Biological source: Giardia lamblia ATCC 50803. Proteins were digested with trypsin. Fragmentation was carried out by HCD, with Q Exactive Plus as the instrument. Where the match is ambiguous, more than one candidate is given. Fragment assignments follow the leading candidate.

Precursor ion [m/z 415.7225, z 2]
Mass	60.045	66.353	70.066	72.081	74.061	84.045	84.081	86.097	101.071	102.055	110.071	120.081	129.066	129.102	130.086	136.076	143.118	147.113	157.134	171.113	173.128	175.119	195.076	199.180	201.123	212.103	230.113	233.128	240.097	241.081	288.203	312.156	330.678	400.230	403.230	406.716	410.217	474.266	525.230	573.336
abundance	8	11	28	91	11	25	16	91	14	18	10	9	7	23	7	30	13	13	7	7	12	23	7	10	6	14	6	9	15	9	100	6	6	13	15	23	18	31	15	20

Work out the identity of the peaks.
72.081 imm. V; 84.045 imm. E-H2O; 86.097 imm. L/I; 101.071 a1+; 102.055 imm. E; 143.118 VA-CO internal; 171.113 VA internal; 175.119 y1+; 230.113 a2+; 240.097 b2-H2O+; 241.081 b2-NH3+; 288.203 y2+; 403.230 y3+; 406.716 p-H2O++; 474.266 y4+; 525.230 b5-H2O+; 573.336 y5+

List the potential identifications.
QEVADLR [secure, 99%]

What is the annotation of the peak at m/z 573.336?
At m/z 573.336 the ion is y5+, which denotes the last 5 residues (VADLR), charge 1+.

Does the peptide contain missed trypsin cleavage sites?
None present.

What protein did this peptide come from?
Axoneme-associated protein GASP-180 (GL50803_0061565, A0A644EY22, Giardia intestinalis), residues 1066 to 1072; it is shared, with other genes numbering 1.

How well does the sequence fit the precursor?
The m/z calculates to 415.7220, so the error is +1.3 ppm.